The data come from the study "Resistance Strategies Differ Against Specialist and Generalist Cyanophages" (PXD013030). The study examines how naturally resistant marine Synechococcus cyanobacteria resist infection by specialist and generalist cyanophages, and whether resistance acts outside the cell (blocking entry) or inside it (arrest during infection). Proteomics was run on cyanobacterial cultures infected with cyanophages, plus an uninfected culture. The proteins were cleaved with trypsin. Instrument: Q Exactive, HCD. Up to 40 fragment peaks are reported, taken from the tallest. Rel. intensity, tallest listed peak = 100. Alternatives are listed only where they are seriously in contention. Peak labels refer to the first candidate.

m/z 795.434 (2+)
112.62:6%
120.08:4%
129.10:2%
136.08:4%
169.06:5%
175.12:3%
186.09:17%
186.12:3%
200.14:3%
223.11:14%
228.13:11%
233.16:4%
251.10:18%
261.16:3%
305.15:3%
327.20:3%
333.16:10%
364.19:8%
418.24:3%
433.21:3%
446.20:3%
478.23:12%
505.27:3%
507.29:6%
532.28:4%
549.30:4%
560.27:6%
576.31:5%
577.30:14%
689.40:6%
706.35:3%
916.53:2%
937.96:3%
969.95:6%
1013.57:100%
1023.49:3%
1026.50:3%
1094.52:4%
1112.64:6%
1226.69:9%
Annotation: y10 1013.57, b2 251.10, b5 577.30, a2 223.11, b4 478.23, internal LN 228.13, y12 1226.69, b3 364.19, b5-NH3 560.27, y11 1112.64, y7 689.40, y10 2+ 507.29, y6 576.31, a5 549.30, immonium Y 136.08, y5 505.27, internal LNV 327.20, y1 175.12, internal LN-CO 200.14, y9 916.53
Suggested sequence: SYLNVPNILAAATSR
Chance of being right: 99%
PTMs: none; Chemical formula: C70H116N20O22; Calculated monoisotopic mass: 1588.8573 Da; Matched intensity: 72%; Bond coverage: 9 of 14; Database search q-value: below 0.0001; Observed mass: 1588.853 Da; Residues whose order the peaks leave open: S1-Y2, N7-I8, A11-S14